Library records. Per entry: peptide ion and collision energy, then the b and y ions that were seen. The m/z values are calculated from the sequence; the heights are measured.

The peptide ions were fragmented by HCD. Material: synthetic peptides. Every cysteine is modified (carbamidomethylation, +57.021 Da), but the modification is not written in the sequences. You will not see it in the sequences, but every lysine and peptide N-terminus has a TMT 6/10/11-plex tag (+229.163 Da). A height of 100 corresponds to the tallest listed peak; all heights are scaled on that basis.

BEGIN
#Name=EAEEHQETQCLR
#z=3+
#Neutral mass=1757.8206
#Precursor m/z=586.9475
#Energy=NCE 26
	m/z 175.119 (17) (y1)
	m/z 288.203 (5) (y2)
	m/z 339.174 (4) (y5(2+))
	m/z 413.201 (100) (b5(2+))
	m/z 448.234 (11) (y3)
	m/z 467.724 (20) (y7(2+))
	m/z 477.230 (100) (b6(2+))
	m/z 536.254 (34) (y8(2+))
	m/z 541.751 (66) (b7(2+))
	m/z 559.292 (57) (b3)
	m/z 576.292 (19) (y4)
	m/z 592.275 (27) (b8(2+))
	m/z 600.775 (55) (y9(2+))
	m/z 656.304 (9) (b9(2+))
	m/z 677.340 (60) (y5)
	m/z 688.335 (62) (b4)
	m/z 700.815 (3) (y11(2+))
	m/z 736.320 (11) (b10(2+))
	m/z 792.862 (5) (b11(2+))
	m/z 806.383 (86) (y6)
	m/z 825.394 (38) (b5)
	m/z 934.441 (69) (y7)
END

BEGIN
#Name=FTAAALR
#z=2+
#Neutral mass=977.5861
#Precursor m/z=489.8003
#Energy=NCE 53
	m/z 175.119 (100) (y1)
	m/z 288.203 (6) (y2)
	m/z 359.240 (5) (y3)
	m/z 377.239 (37) (b1)
	m/z 430.277 (4) (y4)
	m/z 478.286 (75) (b2)
	m/z 501.314 (7) (y5)
	m/z 549.323 (91) (b3)
	m/z 602.362 (6) (y6)
	m/z 620.361 (41) (b4)
	m/z 691.398 (3) (b5)
END

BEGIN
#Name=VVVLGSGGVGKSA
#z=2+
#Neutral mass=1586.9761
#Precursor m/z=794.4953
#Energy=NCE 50
	m/z 329.239 (100) (b1)
	m/z 428.307 (54) (b2)
	m/z 527.375 (17) (b3)
	m/z 534.345 (2) (y3)
	m/z 591.366 (5) (y4)
	m/z 640.460 (2) (b4)
	m/z 697.481 (2) (b5)
END

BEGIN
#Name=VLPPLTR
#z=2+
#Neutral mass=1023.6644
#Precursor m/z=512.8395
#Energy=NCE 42
	m/z 175.119 (47) (y1)
	m/z 276.167 (4) (y2)
	m/z 329.239 (55) (b1)
	m/z 442.323 (100) (b2)
	m/z 486.303 (9) (y4)
	m/z 539.375 (5) (b3)
	m/z 583.356 (38) (y5)
	m/z 636.428 (1) (b4)
	m/z 696.440 (19) (y6)
	m/z 749.512 (6) (b5)
END

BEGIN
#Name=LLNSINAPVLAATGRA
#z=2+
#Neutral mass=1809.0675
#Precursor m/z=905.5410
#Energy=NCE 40
	m/z 343.254 (100) (b1)
	m/z 456.338 (33) (b2)
	m/z 475.262 (12) (y5)
	m/z 546.299 (10) (y6)
	m/z 570.381 (32) (b3)
	m/z 657.413 (36) (b4)
	m/z 659.383 (8) (y7)
	m/z 770.497 (18) (b5)
	m/z 855.505 (29) (y9)
	m/z 884.540 (32) (b6)
	m/z 926.542 (17) (y10)
	m/z 955.577 (33) (b7)
	m/z 1040.585 (23) (y11)
	m/z 1151.699 (7) (b9)
	m/z 1153.669 (9) (y12)
	m/z 1240.701 (13) (y13)
	m/z 1354.744 (20) (y14)
	m/z 1467.828 (21) (y15)
END